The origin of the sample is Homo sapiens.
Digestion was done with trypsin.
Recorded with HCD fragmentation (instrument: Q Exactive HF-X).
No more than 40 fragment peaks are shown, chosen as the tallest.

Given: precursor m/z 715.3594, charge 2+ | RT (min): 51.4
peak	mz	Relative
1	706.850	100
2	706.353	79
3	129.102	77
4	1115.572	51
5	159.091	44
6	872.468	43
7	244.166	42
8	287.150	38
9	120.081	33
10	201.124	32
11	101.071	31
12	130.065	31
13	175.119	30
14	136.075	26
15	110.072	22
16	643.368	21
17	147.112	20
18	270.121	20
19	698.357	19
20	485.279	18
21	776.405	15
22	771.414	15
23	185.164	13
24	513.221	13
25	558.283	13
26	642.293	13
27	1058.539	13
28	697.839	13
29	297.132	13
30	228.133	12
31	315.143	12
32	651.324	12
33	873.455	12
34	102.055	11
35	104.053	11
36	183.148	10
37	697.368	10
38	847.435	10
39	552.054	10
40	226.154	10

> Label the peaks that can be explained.
147.112: y1 +K; 244.166: y2 +P; 643.368: y5 +GRW; 771.414: y6 +Q; 872.468: y7 +T; 1058.539: y8 +W; 1115.572: y9 +G; 558.283: y9^2; 651.324: y10^2 +W; 315.143: b2 +QW; 642.293: b10^2; 129.102: y1-18; 226.154: y2-18; 297.132: b2-18; 101.071: a1; 287.150: a2; 706.353: precursor-18^2; 706.850: precursor-17^2; 159.091: W immonium

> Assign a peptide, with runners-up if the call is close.
QWGWTQGRWPK
ID confidence: near certain
Also possible: none

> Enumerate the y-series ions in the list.
y1, y2, y5, y6, y7, y8, y9 and y10.